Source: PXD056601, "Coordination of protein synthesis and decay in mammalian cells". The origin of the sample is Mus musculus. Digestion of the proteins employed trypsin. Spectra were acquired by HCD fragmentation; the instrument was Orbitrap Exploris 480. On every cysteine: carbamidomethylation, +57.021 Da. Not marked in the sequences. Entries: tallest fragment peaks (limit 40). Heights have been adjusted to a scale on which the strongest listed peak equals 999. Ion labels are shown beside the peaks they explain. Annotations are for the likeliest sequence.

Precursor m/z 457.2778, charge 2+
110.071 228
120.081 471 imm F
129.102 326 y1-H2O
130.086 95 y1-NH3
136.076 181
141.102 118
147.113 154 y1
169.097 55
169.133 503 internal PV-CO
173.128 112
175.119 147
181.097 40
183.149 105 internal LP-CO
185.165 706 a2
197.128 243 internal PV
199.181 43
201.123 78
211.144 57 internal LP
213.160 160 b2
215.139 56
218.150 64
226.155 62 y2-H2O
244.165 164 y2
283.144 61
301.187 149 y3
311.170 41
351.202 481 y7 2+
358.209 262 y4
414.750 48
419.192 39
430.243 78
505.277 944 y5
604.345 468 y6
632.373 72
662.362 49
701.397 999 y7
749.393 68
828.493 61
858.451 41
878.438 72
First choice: VLPVFGGPK
Posterior probability: 99%
Modified residues: none; Formula: C45H72N10O10; Precursor error: -2.5 ppm; Share of listed intensity explained: 78%; Cleavages seen: 7 of 8; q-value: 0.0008; Species: Mus musculus; Observed mass: 912.541 Da